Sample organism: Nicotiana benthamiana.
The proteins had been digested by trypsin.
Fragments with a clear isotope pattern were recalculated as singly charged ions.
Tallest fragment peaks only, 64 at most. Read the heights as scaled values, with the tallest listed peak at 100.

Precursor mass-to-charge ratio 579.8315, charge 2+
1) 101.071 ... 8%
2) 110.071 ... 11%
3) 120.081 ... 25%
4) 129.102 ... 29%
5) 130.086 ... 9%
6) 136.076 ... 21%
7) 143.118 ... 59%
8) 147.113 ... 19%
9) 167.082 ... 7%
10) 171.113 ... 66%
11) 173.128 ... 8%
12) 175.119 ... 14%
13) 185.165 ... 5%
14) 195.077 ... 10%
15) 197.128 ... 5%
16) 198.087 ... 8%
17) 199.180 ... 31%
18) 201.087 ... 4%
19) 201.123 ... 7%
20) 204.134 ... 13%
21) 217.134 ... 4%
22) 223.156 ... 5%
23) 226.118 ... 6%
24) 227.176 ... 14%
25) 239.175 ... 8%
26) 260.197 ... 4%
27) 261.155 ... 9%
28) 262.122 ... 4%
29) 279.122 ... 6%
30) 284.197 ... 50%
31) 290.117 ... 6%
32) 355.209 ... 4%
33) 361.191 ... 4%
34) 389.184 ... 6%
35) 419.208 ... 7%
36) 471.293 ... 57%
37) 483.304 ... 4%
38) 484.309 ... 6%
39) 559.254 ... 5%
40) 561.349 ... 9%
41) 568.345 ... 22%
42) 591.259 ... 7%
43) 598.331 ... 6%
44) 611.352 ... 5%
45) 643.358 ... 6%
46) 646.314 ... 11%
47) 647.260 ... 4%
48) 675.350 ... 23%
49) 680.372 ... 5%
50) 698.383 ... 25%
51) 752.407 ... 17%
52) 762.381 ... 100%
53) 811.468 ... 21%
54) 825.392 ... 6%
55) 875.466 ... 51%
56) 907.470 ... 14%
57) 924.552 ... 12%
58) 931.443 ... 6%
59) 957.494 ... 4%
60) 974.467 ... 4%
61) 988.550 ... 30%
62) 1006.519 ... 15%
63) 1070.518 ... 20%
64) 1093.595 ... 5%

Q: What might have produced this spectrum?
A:
1) AVLLSGM(ox)PGIGK - confident

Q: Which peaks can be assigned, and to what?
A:
  129.10 y1-H2O
  130.09 y1-NH3
  143.12 a2
  147.11 y1
  171.11 b2
  173.13 internal LS-CO
  199.18 internal LL-CO
  201.12 internal LS
  204.13 y2
  227.18 internal LL
  284.20 b3
  471.29 y5
  484.31 b5
  611.35 y7-CH4SO
  675.35 y7
  698.38 y8-CH4SO
  762.38 y8
  811.47 y9-CH4SO
  875.47 y9
  924.55 y10-CH4SO
  988.55 y10

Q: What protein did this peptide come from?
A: Replication factor C subunit 1 (LOC104236918, A0A1U7XHY1, Nicotiana sylvestris), residues 436 to 447 (not unique: other genes encoding it, 2).

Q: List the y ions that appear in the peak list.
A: y1, y2, y5, y7, y8, y9 and y10.